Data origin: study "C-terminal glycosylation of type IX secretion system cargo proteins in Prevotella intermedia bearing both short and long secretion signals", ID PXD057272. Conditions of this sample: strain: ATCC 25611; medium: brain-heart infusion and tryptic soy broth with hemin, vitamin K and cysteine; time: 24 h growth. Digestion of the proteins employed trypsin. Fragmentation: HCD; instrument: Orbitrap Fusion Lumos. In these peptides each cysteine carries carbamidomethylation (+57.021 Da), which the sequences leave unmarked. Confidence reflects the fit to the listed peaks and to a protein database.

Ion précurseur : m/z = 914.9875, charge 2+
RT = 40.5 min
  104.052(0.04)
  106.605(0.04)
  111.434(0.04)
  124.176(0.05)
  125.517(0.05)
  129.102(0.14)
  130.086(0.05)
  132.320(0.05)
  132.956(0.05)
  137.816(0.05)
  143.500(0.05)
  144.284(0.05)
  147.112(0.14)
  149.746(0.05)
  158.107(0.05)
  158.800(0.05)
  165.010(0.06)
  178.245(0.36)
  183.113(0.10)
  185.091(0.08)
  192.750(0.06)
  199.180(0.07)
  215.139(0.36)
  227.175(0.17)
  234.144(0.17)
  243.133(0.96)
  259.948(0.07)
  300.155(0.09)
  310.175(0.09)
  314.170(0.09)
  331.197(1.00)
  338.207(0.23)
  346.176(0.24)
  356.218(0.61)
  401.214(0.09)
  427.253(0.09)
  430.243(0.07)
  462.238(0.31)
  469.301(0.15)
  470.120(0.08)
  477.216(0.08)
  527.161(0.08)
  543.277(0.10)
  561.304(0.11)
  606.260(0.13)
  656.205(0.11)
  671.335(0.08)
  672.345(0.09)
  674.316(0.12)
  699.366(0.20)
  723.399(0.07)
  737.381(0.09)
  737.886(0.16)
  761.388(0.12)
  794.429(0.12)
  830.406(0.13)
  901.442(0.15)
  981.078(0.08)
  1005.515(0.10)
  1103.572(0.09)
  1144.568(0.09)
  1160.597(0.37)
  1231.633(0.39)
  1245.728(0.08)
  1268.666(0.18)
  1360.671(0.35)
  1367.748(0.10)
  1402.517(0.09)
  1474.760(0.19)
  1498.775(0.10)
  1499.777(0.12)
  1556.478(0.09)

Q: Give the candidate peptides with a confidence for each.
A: ELLLEAGVDKAEVMPSK
Estimated probability: 99%

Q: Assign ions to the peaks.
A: {"147.112": "y1", "234.144": "y2", "331.197": "y3", "462.238": "y4", "561.304": "y5", "761.388": "y7", "1103.572": "y10", "1160.597": "y11", "1231.633": "y12", "1360.671": "y13", "737.381": "y14^2+", "243.133": "b2", "356.218": "b3", "469.301": "b4", "1268.666": "b12", "1367.748": "b13", "1498.775": "b14", "129.102": "y1-18", "130.086": "y1-17", "314.170": "y3-17", "672.345": "y6-18", "338.207": "b3-18", "215.139": "a2", "185.091": "int(PS)", "199.180": "int(LL-28)", "227.175": "int(LL)", "300.155": "int(AEV)", "427.253": "int(LLEA)", "104.052": "imm M", "737.886": "y14^2+ M+1", "1499.777": "b14 M+1"}

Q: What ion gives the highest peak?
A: You are looking at y3 at m/z 331.197, which corresponds to the last 3 residues (PSK), charge 1+.

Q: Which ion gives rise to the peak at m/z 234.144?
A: The identity of the m/z 234.144 peak is y2: the last 2 residues (SK), charge 1+.